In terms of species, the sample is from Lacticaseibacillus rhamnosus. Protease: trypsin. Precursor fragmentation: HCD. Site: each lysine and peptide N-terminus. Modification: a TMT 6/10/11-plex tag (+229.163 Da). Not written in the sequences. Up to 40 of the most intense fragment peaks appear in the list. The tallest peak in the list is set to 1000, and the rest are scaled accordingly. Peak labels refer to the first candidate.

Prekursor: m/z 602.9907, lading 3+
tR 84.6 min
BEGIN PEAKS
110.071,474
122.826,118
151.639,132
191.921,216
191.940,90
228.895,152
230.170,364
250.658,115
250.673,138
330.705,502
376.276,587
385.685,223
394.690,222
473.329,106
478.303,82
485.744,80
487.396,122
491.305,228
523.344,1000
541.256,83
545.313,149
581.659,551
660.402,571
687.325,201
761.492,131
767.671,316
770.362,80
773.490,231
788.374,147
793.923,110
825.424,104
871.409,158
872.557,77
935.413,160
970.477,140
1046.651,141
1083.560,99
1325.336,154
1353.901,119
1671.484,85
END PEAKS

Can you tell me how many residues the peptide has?
It contains 12 residues.

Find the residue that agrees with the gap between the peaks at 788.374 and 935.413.
Taking the difference yields 147.039, in agreement with methionine (M) with oxidation, residue mass 147.035.

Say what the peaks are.
immonium H at 110.071 | cleaved tag at 230.170 | y3(2+) at 330.705 | y1 at 376.276 | y2 at 523.344 | p-CH4SO(3+) at 581.659 | y3 at 660.402 | b5 at 687.325 | b6-H2O at 770.362 | y4 at 773.490 | b6 at 788.374 | b7-CH4SO at 871.409 | y5 at 872.557 | b7 at 935.413 | b8-CH4SO at 970.477 | b9-CH4SO at 1083.560

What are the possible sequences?
GDNGNTM(ox)VIHFK - 99%